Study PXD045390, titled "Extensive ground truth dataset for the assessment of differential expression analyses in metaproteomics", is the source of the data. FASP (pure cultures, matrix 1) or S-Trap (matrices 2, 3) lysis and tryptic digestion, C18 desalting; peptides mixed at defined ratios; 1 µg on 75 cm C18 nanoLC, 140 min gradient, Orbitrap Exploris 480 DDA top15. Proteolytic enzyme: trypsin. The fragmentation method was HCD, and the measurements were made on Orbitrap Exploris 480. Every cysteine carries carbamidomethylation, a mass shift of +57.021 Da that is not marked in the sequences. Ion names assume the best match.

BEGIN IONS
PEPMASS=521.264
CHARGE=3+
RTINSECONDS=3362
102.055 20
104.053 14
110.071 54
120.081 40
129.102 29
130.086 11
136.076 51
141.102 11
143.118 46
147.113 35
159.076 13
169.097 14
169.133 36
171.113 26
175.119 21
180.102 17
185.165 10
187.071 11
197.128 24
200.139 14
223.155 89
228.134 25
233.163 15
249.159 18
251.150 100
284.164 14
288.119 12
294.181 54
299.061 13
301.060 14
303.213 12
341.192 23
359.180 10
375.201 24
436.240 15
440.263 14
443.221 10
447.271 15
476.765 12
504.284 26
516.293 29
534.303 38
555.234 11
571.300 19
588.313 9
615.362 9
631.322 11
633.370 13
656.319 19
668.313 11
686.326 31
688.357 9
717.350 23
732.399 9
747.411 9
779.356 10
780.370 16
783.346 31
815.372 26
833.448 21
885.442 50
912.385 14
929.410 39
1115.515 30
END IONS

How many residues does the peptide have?
Residues: 14.

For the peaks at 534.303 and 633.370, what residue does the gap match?
Spacing 99.067 -> valine (V), residue mass 99.068.

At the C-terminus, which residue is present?
Lysine (K)

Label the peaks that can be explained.
147.11 → y1 +K
341.19 → y3 +GH
440.26 → y4 +V
571.30 → y5 +M
686.33 → y6 +D
815.37 → y7 +E
929.41 → y8 +N
1115.52 → y10 +SV
656.32 → y12++ +PV
251.15 → b2 +HI
447.27 → b4 +PV
534.30 → b5 +S
633.37 → b6 +V
747.41 → b7 +N
129.10 → y1-H2O
130.09 → y1-NH3
668.31 → y6-H2O
912.39 → y8-NH3
516.29 → b5-H2O
615.36 → b6-H2O
223.16 → a2
169.13 → internal PV-CO
197.13 → internal PV
102.06 → Imm-E
104.05 → Imm-M
110.07 → Imm-H

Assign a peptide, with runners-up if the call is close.
HIPVSVNEDMVGHK [firm, 99%]

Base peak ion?
m/z 251.150 is due to b2, that is, the first 2 residues (HI), charge 1+.